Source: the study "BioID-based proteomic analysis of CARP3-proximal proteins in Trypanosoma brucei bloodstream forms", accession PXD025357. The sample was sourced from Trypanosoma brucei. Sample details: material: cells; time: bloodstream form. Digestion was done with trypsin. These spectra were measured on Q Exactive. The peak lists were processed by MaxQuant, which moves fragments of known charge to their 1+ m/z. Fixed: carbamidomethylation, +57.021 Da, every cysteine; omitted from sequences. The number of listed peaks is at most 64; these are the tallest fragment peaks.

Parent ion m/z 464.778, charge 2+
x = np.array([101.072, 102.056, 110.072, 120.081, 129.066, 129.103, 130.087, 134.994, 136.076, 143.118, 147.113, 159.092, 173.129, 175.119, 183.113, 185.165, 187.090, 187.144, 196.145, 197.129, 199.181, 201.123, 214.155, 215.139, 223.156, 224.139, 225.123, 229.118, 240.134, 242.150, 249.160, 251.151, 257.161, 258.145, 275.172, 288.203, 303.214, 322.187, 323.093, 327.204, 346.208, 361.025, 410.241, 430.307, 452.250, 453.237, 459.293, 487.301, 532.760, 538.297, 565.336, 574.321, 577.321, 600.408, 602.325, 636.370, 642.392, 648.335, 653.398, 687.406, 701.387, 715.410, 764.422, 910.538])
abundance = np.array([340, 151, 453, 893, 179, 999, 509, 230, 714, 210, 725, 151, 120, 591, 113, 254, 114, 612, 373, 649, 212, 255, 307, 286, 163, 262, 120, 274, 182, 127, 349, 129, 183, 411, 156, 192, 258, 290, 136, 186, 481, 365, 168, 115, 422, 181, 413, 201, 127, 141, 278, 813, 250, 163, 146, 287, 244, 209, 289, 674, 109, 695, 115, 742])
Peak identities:
mz,ion
101.072,a_1
129.103,y_1-H2O
130.087,y_1-NH3
147.113,y_1
214.155,a_2
224.139,b_2-H2O
225.123,b_2-NH3
242.150,b_2
257.161,y_2-H2O
258.145,y_2-NH3
275.172,y_2
346.208,y_3
452.250,b_4-H2O
453.237,b_4-NH3
459.293,y_4
565.336,b_5-H2O
574.321,y_5
636.370,b_6-H2O
687.406,y_6
Top candidate: QLLDIAQK
Posterior probability: 0.99
Modifications: none | Chemical formula: C41H73N11O13 | Calculated mass: 927.5389 Da | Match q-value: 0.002 | Order not fixed by the main ion series: Q1-L2